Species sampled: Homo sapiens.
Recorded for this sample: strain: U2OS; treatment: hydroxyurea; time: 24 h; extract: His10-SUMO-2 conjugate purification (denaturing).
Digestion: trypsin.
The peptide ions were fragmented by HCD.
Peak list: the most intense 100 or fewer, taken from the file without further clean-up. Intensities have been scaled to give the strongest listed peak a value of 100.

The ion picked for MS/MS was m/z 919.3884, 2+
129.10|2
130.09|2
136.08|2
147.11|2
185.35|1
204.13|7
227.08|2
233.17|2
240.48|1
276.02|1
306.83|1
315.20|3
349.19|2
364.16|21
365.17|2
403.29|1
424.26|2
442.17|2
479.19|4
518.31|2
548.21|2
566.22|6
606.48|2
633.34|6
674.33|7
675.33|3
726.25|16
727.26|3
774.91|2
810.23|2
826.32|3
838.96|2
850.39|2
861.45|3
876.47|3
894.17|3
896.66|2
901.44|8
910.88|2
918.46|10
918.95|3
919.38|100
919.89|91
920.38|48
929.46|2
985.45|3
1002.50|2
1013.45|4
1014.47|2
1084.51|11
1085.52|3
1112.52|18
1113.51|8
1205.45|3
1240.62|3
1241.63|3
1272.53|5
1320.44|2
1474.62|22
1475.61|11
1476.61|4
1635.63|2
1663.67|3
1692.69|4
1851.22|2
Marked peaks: 129.10: y1-H2O | 130.09: y1-NH3 | 136.08: imm(Y) | 147.11: y1 | 204.13: y2 | 233.17: a2 | 364.16: y3 | 365.17: y3 13C | 479.19: y4 | 518.31: b4 | 548.21: y5-H2O | 566.22: y5 | 633.34: b5 | 726.25: y6 | 727.26: y6 13C | 850.39: b7 | 910.88: p-NH3²⁺ | 919.38: p²⁺ | 919.89: p²⁺ 13C | 920.38: p²⁺ 13C2 | 985.45: a8 | 1013.45: b8 | 1112.52: b9 | 1205.45: y10 | 1272.53: b10 | 1474.62: b12
What it could be:
  LFTRDGC(+57.02)YVC(+57.02)SDC(+57.02)GK: high
PTMs: carbamidomethylation on C7, carbamidomethylation on C10 and carbamidomethylation on C13; Chemical formula: C75H116N22O26S3; Theoretical neutral mass: 1836.7593 Da; Error: +1.6 ppm; Matched intensity: 74%; Bonds covered: 10 of 14; Residues whose order the peaks leave open: L1-R4, G6-C7